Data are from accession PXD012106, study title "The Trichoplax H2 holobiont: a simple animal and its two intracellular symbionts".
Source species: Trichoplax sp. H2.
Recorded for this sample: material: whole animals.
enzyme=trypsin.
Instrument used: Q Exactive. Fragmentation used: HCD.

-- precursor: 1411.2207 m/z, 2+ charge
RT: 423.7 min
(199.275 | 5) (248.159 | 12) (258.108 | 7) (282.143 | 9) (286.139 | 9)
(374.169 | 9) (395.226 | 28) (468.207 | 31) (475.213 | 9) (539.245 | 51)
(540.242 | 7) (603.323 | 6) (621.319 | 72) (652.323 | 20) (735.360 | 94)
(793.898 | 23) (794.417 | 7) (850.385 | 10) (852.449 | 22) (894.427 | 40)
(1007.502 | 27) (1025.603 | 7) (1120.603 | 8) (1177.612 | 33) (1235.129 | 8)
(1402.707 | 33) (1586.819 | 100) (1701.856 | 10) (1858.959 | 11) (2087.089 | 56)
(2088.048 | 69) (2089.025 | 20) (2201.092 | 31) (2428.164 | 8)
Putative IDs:
* [-17.0265]-QAVADALNQLLDPIRQELDNPEFTK: very strong
PTMs: cyclisation to pyroglutamate on the N-terminus
Monoisotopic mass: 2820.4294 Da
Precursor mass error: -0.9 ppm
Matched intensity: 84%
Cleavages seen: 15 of 24
Protein match: tRNA-binding domain-containing protein (TRIADDRAFT_56472, B3RY85)
Measured neutral mass: 2820.427 Da
Residues whose order the peaks leave open: Q1-V3, N8-Q9, P13-E17, P21-E22, T24-K25
Peaks accounted for:
1586.819: y13
735.360: y6
621.319: y5
2087.089: b19
539.245: b6
894.427: b9
1402.707: precursor-NH3++
1177.612: y20++
2201.092: b20
468.207: b5
395.226: y3
1007.502: b10
793.898: y13++
652.323: b7
248.159: y2
1858.959: b17
1701.856: y14
850.385: y7
286.139: int(VAD)
374.169: int(PEF)
475.213: int(PEFT)
282.143: b3
1235.129: y21++
1120.603: b11
258.108: int(QE)
603.323: y5-H2O